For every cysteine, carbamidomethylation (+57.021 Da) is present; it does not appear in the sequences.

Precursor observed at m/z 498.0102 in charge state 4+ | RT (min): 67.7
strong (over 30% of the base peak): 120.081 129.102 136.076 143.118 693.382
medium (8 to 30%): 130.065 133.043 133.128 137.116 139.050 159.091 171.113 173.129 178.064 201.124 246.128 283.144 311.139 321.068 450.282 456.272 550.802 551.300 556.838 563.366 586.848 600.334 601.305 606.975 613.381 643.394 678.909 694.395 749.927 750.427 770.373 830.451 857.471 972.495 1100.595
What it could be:
  AVCCLSVVKDYMLFRK - confident
Elemental formula: C88H145N23O23S3
Calculated monoisotopic mass: 1988.0046 Da
Mass error: +3.6 ppm
Explained intensity: 72%
Backbone bonds with an ion: 9 of 15
Protein match: THUMP domain-containing protein 1 (THUMPD1, Q9NXG2)
Protein's organism: Homo sapiens
Neutral mass: 1988.012 Da
Residues the ladder does not order: A1-V2, S6-V7, Y11-M12, F14-K16
Peaks accounted for:
- imm F, 120.08
- y1-H2O, 129.10
- imm C(cam), 133.04
- imm Y, 136.08
- a2, 143.12
- b2, 171.11
- int LS-CO, 173.13
- int LS, 201.12
- int CC, 321.07
- y3, 450.28
- y8^2, 550.80
- y8^2 13C, 551.30
- y4, 563.37
- y9^2, 600.33
- y14^3, 606.98
- y11^2, 693.38
- y12^2, 749.93
- y12^2 13C, 750.43
- b13^2, 770.37
- y6, 857.47
- y7, 972.50
- y8, 1100.60

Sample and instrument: Organism(s): Homo sapiens. Sample details: extract: whole proteome; method: triplex SILAC (light/medium/heavy), basic reversed-phase fractionation, Q Exactive; silac mix: light DMSO, medium lenalidomide 1 uM, heavy lenalidomide 10 uM; fraction: 05. The protein sample was treated with trypsin for digestion. The technique used to fragment the peptides was HCD.